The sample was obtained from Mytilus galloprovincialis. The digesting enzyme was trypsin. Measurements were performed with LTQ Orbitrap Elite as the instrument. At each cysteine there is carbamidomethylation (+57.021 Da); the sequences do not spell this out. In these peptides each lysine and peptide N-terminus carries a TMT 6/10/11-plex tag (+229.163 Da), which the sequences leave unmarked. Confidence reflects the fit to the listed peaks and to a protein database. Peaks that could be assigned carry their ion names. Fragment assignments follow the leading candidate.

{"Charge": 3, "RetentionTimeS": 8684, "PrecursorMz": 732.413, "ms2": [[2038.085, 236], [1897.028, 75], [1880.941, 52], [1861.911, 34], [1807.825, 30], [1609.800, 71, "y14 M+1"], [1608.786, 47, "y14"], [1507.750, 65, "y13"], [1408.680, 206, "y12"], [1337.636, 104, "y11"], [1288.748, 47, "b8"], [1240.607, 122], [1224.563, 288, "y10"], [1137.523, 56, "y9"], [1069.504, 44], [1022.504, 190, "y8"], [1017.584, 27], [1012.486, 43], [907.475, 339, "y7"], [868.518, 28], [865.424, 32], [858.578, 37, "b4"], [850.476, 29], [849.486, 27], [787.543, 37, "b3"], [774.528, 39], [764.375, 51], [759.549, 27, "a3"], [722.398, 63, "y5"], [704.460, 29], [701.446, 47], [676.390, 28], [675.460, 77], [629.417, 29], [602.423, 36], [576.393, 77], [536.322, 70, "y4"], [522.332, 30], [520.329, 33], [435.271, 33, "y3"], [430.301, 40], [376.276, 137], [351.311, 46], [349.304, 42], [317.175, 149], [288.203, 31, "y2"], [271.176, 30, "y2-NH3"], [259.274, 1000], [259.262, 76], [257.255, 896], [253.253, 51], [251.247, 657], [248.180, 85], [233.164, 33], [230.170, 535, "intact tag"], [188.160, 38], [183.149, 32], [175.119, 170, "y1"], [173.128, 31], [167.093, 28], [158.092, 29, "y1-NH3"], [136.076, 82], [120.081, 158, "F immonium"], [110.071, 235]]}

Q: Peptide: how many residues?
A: Number of residues: 15.

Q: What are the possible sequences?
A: KTVALSDN[Deamidated]GQWTFLR 99%

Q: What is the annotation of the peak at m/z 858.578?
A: The ion b4 accounts for m/z 858.578: the first 4 residues (KTVA), charge 1+.

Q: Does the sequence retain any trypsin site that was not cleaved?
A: n = 1; after K1.

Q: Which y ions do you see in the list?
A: y1, y2, y3, y4, y5, y7, y8, y9, y10, y11, y12, y13 and y14.